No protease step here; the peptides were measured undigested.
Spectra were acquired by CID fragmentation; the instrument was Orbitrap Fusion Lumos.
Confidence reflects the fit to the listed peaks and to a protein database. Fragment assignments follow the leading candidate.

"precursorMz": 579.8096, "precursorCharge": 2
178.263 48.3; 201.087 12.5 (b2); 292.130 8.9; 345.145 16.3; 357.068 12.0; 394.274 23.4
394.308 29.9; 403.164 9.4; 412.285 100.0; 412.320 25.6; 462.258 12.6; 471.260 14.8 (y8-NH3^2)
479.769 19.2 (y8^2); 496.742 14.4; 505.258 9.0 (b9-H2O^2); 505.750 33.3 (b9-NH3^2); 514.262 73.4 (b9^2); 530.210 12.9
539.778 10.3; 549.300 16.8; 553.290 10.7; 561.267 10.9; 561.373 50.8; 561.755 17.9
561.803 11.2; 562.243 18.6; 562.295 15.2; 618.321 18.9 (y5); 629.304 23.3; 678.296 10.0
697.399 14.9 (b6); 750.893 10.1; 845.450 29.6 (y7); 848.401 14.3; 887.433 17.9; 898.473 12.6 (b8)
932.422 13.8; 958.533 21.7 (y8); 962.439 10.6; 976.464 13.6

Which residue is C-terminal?
L/I (leucine or isoleucine).

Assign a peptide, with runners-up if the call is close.
AELNLRSNEL
Match confidence: 99%

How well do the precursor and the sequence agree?
Referenced to the computed m/z of 579.8093, the error is +0.5 ppm.

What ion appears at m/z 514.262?
Identity of m/z 514.262: b9^2 - the first 9 residues (AELNLRSNE), charge 2+.